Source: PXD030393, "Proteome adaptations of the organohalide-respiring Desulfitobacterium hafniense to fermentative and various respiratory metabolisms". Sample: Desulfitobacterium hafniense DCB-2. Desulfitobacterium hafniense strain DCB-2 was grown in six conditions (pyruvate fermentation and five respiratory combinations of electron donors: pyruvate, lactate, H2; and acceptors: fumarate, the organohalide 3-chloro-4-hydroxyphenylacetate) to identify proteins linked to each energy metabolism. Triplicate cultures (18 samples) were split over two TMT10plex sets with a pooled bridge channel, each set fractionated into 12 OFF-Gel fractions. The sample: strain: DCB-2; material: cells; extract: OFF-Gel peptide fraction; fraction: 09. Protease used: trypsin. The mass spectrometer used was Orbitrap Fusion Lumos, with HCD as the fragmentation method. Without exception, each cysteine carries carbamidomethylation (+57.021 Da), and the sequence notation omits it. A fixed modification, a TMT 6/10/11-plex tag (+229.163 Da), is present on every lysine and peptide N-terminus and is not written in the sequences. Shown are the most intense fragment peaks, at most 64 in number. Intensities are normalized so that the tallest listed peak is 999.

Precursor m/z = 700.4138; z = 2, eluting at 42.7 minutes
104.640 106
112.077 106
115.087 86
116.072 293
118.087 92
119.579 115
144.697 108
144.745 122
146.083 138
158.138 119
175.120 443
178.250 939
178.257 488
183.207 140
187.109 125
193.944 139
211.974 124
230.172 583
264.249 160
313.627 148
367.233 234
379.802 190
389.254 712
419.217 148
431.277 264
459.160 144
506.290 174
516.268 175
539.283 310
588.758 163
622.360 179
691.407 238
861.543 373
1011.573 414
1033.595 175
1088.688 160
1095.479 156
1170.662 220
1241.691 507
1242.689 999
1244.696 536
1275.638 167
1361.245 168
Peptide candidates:
1) HGDKDTLR, high
Error: +10.4 ppm; Explained intensity: 34%; Bonds covered: 4 of 7; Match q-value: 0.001; From protein: Circadian input-output histidine kinase CikA (Dhaf_4541, B8FWP4); Protein positions: 627-634; Species: Desulfitobacterium hafniense; Measured neutral mass: 1398.813 Da; Residues whose order the peaks leave open: G2-D3, K4-D5, T6-L7
Peaks accounted for:
104.640 106 ?
112.077 106 ?
115.087 86 ?
116.072 293 ?
118.087 92 ?
119.579 115 ?
144.697 108 ?
144.745 122 ?
146.083 138 ?
158.138 119 ?
175.120 443 y1
178.250 939 ?
178.257 488 ?
183.207 140 ?
187.109 125 ?
193.944 139 ?
211.974 124 ?
230.172 583 intact tag
264.249 160 ?
313.627 148 ?
367.233 234 b1
379.802 190 ?
389.254 712 y3
419.217 148 ?
431.277 264 y5²⁺
459.160 144 ?
506.290 174 b5²⁺
516.268 175 ?
539.283 310 b3
588.758 163 ?
622.360 179 ?
691.407 238 p-H2O²⁺
861.543 373 y5
1011.573 414 b5
1033.595 175 y7
1088.688 160 ?
1095.479 156 ?
1170.662 220 ?
1241.691 507 ?
1242.689 999 ?
1244.696 536 ?
1275.638 167 ?
1361.245 168 ?